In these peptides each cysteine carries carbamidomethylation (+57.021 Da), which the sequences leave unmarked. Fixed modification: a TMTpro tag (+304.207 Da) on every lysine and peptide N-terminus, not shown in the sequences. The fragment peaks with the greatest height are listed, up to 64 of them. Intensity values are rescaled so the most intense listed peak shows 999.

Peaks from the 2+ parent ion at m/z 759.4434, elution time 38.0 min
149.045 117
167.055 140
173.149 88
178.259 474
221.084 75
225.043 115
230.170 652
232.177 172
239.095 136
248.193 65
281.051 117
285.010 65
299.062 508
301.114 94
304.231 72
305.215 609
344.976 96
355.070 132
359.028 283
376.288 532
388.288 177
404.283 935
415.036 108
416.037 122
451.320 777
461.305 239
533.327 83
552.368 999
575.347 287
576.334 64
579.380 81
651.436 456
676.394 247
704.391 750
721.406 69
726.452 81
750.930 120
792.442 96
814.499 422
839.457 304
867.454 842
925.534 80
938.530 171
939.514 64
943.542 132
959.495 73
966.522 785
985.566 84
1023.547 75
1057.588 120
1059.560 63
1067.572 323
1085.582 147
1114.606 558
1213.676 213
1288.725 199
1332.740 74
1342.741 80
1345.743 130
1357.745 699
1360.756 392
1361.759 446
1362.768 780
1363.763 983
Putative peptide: VGNEYVTK - very strong, 99%
Modifications: only the fixed ones; Theoretical neutral mass: 1516.8746 Da; Bond coverage: 7 of 7; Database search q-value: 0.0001; Measured neutral mass: 1516.872 Da
Ions assigned:
| m/z | ion |
|---|---|
| 451.320 | y_1 |
| 552.368 | y_2 |
| 651.436 | y_3 |
| 814.499 | y_4 |
| 943.542 | y_5 |
| 1057.588 | y_6 |
| 1114.606 | y_7 |
| 404.283 | b_1 |
| 461.305 | b_2 |
| 575.347 | b_3 |
| 704.391 | b_4 |
| 867.454 | b_5 |
| 966.522 | b_6 |
| 1067.572 | b_7 |
| 925.534 | y_5-H2O |
| 376.288 | a_1 |
| 676.394 | a_4 |
| 839.457 | a_5 |
| 938.530 | a_6 |
| 750.930 | precursor-NH3^2 |
| 301.114 | GNE internal |
| 305.215 | intact tag |

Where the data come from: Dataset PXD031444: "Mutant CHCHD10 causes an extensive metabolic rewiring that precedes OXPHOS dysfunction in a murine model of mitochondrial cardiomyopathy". Species of origin: Mus musculus. Proteins were subjected to digestion with trypsin. Instrument used: Orbitrap Fusion Lumos. Fragmentation used: HCD.